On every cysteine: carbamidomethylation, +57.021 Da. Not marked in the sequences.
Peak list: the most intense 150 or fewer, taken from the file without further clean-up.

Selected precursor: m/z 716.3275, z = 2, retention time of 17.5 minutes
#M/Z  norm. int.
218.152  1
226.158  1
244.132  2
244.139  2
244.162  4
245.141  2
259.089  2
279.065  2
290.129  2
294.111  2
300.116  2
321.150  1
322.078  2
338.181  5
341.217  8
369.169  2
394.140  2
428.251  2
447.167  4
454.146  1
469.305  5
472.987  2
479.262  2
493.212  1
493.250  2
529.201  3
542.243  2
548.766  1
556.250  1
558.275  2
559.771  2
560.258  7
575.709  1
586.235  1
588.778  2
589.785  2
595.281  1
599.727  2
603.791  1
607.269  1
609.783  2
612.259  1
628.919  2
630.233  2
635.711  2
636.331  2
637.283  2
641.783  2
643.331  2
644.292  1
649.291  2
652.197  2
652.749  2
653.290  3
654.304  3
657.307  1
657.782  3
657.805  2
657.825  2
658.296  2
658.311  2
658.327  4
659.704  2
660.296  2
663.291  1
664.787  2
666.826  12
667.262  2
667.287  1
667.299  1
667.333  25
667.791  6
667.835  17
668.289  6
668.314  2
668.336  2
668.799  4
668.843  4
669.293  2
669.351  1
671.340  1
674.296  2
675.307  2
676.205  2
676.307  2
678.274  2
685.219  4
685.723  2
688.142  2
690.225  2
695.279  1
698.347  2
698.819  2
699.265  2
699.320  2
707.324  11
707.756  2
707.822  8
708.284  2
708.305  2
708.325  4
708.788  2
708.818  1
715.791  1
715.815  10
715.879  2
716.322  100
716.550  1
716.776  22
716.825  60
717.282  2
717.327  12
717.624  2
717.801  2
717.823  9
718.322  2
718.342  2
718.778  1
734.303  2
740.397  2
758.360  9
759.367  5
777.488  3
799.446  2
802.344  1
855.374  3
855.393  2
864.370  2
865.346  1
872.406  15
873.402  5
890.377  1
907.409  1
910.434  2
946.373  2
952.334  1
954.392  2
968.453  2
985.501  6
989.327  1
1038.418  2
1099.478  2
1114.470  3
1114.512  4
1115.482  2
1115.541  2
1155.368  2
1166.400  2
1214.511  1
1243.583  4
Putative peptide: TSEELNSQDSPPK 99%
Modifications: none
Calculated monoisotopic mass: 1430.6525 Da
Cleavages seen: 9 of 12
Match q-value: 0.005
Species: Homo sapiens
Observed mass: 1430.640 Da
Peptide ends: one end was not made by the enzyme
Stretches of unproven order: T1-S2, Q8-D9, P12-K13
What each peak is: {"244.162": "y2", "290.129": "a3", "300.116": "b3-18", "341.217": "y3", "428.251": "y4", "447.167": "b4", "493.250": "y9^2+", "542.243": "b5-18", "548.766": "y10-18^2+", "560.258": "b5", "654.304": "y6-17", "657.307": "y12-17^2+", "657.805": "y12-17^2+ 13C", "658.311": "y12-17^2+ 13C2", "671.340": "y6", "674.296": "b6", "707.324": "precursor-18^2+", "707.822": "precursor-18^2+ 13C", "708.325": "precursor-18^2+ 13C2", "758.360": "y7", "759.367": "y7 13C", "855.393": "y8-17", "872.406": "y8", "873.402": "y8 13C", "968.453": "y9-17", "985.501": "y9", "1114.512": "y10", "1243.583": "y11"}

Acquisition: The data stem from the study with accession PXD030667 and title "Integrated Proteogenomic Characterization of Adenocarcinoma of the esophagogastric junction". Derived from Homo sapiens. Protease for the digest: trypsin. Run on autoflex.